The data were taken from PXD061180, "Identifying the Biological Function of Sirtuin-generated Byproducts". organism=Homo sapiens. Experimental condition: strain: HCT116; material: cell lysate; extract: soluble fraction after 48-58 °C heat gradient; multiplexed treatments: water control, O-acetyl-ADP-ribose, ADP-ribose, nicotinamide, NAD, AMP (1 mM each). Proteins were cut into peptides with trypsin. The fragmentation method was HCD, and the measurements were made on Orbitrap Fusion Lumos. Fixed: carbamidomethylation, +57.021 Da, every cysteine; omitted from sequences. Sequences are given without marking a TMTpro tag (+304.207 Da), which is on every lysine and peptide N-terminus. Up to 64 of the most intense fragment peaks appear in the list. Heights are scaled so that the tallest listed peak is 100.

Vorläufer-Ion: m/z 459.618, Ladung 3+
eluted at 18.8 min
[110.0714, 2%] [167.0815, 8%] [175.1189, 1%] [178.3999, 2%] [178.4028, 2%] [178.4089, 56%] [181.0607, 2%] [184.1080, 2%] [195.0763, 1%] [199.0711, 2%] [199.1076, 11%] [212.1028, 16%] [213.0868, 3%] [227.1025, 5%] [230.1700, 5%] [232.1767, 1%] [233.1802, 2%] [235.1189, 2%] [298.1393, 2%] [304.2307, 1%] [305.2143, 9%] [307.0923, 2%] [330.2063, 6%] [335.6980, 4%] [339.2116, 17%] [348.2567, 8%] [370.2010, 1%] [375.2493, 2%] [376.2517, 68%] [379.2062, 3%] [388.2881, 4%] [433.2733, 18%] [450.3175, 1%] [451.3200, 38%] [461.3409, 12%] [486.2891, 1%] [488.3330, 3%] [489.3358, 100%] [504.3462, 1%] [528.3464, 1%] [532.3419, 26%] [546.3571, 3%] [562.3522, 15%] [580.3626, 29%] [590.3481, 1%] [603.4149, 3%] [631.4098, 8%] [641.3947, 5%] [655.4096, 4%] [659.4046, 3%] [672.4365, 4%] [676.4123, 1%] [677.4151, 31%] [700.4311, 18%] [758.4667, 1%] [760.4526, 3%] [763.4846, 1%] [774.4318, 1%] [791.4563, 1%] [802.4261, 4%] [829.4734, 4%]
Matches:
#1 ALPNPEK [very strong]
Calculated mass: 1375.8320 Da
Share of listed intensity explained: 67%
Backbone bonds with an ion: 6 of 6
Measured neutral mass: 1375.832 Da
Assigned peaks: y(1) at 451.3200, y(2) at 580.3626, y(3) at 677.4151, y(3)²⁺ at 339.2116, y(4) at 791.4563, b(1) at 376.2517, b(2) at 489.3358, b(4) at 700.4311, y(2)-H2O at 562.3522, y(3)-H2O at 659.4046, y(3)-H2O²⁺ at 330.2063, y(4)-NH3 at 774.4318, a(1) at 348.2567, a(2) at 461.3409, a(4) at 672.4365, int PN-CO at 184.1080, int PE-CO at 199.1076, int PN at 212.1028, int PE at 227.1025, tag ion at 305.2143